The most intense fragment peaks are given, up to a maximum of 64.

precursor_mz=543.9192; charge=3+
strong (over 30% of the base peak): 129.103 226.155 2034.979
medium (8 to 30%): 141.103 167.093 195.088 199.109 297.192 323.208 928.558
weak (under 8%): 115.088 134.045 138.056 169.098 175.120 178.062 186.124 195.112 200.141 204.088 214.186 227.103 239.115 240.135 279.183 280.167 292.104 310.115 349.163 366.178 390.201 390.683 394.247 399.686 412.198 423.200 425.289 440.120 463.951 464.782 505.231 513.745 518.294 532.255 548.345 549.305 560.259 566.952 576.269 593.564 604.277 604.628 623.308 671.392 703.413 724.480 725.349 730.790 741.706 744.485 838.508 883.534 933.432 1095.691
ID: GHDIHHTAGQAGKEGD (confident)
PTMs: none
Explained intensity: 17%
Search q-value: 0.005
Protein: Suprabasin (SBSN, Q6UWP8)
Protein positions: 423-438
Organism: Homo sapiens
Order taken from the database: G1-H2, A8-Q10, G12-G15
Assigned peaks:
y1 134.045
a2 167.093
b2 195.088
b3-H2O 292.104
b3 310.115
b6^2 349.163
b7-H2O^2 390.683
b7^2 399.686
b4 423.200
y5 505.231
b5 560.259
y6 576.269
y12^2 604.277
y10 933.432

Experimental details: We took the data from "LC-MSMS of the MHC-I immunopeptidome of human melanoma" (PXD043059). The sample originates from Homo sapiens. Sample conditions: extract: MHC class I immunoprecipitated peptides. Digestion: none; peptides measured without protease treatment. Data were collected on orbitrap.